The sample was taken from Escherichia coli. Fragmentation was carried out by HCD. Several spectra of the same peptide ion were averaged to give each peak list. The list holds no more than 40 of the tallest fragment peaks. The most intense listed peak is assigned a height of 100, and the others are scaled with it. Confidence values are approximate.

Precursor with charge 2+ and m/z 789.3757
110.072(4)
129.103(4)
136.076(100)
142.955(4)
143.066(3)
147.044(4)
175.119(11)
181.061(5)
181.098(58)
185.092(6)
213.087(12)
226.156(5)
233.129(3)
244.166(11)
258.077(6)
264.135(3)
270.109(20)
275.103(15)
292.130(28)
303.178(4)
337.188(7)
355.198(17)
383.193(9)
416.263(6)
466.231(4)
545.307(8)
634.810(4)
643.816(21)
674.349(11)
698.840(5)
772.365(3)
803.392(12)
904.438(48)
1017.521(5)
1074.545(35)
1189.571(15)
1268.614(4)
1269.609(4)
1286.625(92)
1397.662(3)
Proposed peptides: {"YQPDGITEEEIQR": 0.99}
Modified residues: none | Calculated mass: 1576.7369 Da | Bond coverage: 10 of 12
Explained peaks:
136.076 imm. Y
1286.625 y11
1074.545 y9
292.130 b2
643.816 y11 2+
270.109 internal-PDG
275.103 b2-NH3
1189.571 y10
803.392 y6
213.087 internal-PD
175.119 y1
674.349 y5
383.193 internal-PDGI
545.307 y4
416.263 y3
185.092 internal-PD-CO
698.840 y12-H2O 2+
1017.521 y8
303.178 y2
1269.609 y11-NH3
1268.614 y11-H2O
634.810 y11-H2O 2+
264.135 a2
1397.662 y12-NH3